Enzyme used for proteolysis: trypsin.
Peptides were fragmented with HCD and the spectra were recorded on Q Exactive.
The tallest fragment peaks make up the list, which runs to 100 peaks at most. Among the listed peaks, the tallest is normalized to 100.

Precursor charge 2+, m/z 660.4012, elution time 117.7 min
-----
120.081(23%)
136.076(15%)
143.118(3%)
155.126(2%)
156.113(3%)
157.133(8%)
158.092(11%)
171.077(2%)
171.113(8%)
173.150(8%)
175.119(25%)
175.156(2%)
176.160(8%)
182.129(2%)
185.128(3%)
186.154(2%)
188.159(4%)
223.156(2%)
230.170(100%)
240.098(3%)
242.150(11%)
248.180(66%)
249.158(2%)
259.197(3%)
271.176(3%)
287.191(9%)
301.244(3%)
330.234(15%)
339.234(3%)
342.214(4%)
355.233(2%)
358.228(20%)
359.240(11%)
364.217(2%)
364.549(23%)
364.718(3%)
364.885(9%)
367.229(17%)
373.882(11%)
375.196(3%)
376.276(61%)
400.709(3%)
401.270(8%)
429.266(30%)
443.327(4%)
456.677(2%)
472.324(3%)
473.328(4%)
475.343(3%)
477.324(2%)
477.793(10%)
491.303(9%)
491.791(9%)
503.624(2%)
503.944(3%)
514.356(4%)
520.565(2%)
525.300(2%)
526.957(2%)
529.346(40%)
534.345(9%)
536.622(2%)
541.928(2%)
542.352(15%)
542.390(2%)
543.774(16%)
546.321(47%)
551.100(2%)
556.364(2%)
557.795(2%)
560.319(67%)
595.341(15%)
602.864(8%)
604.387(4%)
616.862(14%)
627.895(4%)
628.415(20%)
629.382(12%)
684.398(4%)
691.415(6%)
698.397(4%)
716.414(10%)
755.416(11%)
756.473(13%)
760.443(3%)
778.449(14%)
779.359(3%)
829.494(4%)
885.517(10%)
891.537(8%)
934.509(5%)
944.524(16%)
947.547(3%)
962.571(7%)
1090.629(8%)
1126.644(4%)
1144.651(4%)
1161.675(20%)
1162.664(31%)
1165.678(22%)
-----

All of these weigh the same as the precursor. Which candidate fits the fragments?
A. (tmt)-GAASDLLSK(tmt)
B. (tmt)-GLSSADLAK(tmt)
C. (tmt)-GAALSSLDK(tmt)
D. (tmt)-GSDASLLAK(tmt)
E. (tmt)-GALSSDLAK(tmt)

Answer: C, (tmt)-GAALSSLDK(tmt). b and y ions matched in the spectrum: 7 for A, 3 for B, 15 for C, 3 for D and 5 for E.

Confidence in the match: almost certain, 99%
What each peak is: 230.170 tag ion, 259.197 a1, 287.191 b1, 330.234 a2, 358.228 b2, 376.276 y1, 401.270 a3, 429.266 b3, 491.303 y2, 514.356 a4, 542.352 b4, 604.387 y3, 629.382 b5, 691.415 y4, 698.397 b6-H2O, 716.414 b6, 760.443 y5-H2O, 778.449 y5, 829.494 b7, 891.537 y6, 944.524 b8, 962.571 y7